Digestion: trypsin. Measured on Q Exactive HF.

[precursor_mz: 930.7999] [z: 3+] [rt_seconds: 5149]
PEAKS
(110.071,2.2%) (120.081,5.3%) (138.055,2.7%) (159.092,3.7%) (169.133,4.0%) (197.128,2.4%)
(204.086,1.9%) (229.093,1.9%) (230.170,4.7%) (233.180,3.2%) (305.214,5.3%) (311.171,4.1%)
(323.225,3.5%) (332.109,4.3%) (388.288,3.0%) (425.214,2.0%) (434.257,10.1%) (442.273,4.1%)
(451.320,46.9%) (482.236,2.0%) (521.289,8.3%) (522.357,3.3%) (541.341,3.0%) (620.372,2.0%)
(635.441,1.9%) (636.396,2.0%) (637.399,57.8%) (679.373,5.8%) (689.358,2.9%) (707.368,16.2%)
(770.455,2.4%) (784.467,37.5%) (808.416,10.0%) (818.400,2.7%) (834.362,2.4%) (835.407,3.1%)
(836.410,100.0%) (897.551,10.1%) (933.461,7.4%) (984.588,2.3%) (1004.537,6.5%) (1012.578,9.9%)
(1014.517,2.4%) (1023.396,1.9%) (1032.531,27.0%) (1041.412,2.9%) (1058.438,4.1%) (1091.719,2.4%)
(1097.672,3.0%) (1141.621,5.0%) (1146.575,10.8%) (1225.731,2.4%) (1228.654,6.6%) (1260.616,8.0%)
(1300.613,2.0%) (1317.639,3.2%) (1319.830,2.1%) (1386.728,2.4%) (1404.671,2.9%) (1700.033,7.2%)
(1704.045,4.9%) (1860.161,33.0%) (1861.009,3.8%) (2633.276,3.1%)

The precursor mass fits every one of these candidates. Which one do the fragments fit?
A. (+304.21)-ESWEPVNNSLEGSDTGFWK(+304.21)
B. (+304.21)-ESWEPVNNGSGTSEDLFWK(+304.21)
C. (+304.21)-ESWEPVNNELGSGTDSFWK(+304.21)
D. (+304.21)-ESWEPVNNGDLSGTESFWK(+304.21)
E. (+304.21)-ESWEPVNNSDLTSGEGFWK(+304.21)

B

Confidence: 0.99
Explained peaks: 120.081 immonium F, 159.092 immonium W, 169.133 int. PV-CO, 197.128 int. PV, 229.093 int. NN, 305.214 tag ion, 311.171 int. PVN, 332.109 int. SED, 425.214 int. PVNN, 434.257 b1, 451.320 y1, 482.236 int. PVNNG, 521.289 b2, 620.372 y2-NH3, 637.399 y2, 679.373 a3, 689.358 b3-H2O, 707.368 b3, 784.467 y3, 808.416 a4, 818.400 b4-H2O, 836.410 b4, 897.551 y4, 933.461 b5, 1004.537 a6, 1012.578 y5, 1014.517 b6-H2O, 1032.531 b6, 1141.621 y6, 1146.575 b7, 1228.654 y7, 1260.616 b8, 1300.613 b9-NH3, 1317.639 b9, 1386.728 y9, 1404.671 b10